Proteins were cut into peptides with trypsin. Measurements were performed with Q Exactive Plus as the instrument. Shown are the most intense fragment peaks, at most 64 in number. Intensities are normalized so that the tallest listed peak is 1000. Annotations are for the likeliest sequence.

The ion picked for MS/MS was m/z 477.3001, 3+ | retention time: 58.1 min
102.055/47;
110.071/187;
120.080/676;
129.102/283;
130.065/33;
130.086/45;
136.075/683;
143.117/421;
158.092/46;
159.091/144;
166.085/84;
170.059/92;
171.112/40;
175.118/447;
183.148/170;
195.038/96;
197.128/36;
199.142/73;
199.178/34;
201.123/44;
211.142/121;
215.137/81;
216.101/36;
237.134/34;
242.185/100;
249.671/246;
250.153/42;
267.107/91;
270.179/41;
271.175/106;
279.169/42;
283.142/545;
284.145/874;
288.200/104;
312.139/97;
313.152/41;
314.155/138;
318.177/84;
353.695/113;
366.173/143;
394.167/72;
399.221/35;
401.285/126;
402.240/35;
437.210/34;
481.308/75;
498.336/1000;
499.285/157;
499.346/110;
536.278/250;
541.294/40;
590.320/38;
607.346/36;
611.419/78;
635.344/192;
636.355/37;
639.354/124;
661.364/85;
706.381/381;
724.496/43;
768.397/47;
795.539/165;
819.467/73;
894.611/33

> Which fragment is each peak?
175.118 y1 +R; 288.200 y2 +L; 401.285 y3 +I; 498.336 y4 +P; 249.671 y4 2+; 611.419 y5 +I; 724.496 y6 +L; 795.539 y7 +A; 894.611 y8 +V; 171.112 b1 +[Carbamidomethyl]-L; 270.179 b2 +V; 399.221 b3 +E; 536.278 b4 +H; 635.344 b5 +V; 318.177 b5 2+; 706.381 b6 +A; 353.695 b6 2+; 819.467 b7 +L; 158.092 y1-NH3; 271.175 y2-NH3; 481.308 y4-NH3; 143.117 a1; 242.185 a2; 183.148 internal IP-CO; 211.142 internal IP; 237.134 internal HV; 267.107 internal EH; 366.173 internal VEH; 437.210 internal EHVA; 102.055 E immonium; 110.071 H immonium

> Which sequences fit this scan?
[Carbamidomethyl]-LVEHVALIPILR
Confidence in the match: 0.85